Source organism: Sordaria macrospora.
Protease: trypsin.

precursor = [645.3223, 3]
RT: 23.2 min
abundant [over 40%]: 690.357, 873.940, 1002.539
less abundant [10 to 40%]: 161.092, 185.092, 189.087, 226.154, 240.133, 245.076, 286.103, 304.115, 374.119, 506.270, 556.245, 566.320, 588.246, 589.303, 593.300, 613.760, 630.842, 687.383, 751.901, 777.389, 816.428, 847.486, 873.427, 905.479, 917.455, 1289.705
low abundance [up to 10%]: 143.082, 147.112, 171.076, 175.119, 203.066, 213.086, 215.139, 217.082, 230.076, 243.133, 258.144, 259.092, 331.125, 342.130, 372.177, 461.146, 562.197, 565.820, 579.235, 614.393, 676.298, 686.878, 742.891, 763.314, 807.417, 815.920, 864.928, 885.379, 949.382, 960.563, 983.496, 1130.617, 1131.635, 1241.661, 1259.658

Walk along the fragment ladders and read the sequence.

The precursor, m/z 645.3223 with charge state 3+, has neutral mass 1932.945 Da.

y series, read from the C-terminus, beginning at water plus a proton (19.018):
y1 175.119: +156.101 = R
y 506.270: +331.151 = an unassigned stretch
y 593.300: +87.030 = S
y 690.357: +97.057 = P
y 777.389: +87.032 = S
y 905.479: +128.090 = K
y 1002.539: +97.060 = P
y 1130.617: +128.078 = K
y 1259.658: +129.041 = E
Mass difference, last y ion to MH+: 674.29 = an unassigned stretch

With a proton (1.007) as the starting point, the b ladder from the N-terminus reads:
b2 189.087: +188.080 = perhaps G + M, or S + T (order unknown)
b3 304.115: +115.028 = D
b5 562.197: +258.082 = perhaps E + E

b 562.197 plus y 1259.658 differs from the neutral mass plus two protons by 113.10 = L/I

These singly charged ions give only part of the sequence: [gap 188.080]D[gap 258.082]LEKPKSPS[gap 331.151]R. Mass does not tell L from I, so L stands for either.

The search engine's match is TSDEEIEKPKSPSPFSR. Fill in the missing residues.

TS weighs 188.080, for the gap of 188.080.
EE weighs 258.085, for the gap of 258.082.
PFS weighs 331.153, for the gap of 331.151.
Calculated mass 1932.943 Da; observed 1932.945 Da.

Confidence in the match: very high
Annotated peaks: 161.092 -> a_2+, 171.076 -> b_2-H2O+, 175.119 -> y_1+, 185.092 -> internal SP, 189.087 -> b_2+, 203.066 -> internal SD, 215.139 -> internal EI-CO, 217.082 -> internal DE-CO, 226.154 -> internal KP, 240.133 -> internal EK-H2O, 243.133 -> internal EI, 245.076 -> internal DE, 258.144 -> internal EK, 259.092 -> internal EE, 286.103 -> b_3-H2O+, 304.115 -> b_3+, 372.177 -> internal EEI, 374.119 -> internal DEE, 506.270 -> y_4+, 562.197 -> b_5+, 565.820 -> y_10++, 593.300 -> y_5+, 686.878 -> y_12++, 690.357 -> y_6+, 742.891 -> y_13-NH3++, 777.389 -> y_7+, 807.417 -> y_14-NH3++, 815.920 -> y_14++, 864.928 -> y_15-NH3++, 873.427 -> y_15++, 905.479 -> y_8+, 1002.539 -> y_9+, 1130.617 -> y_10+, 1241.661 -> y_11-H2O+, 1259.658 -> y_11+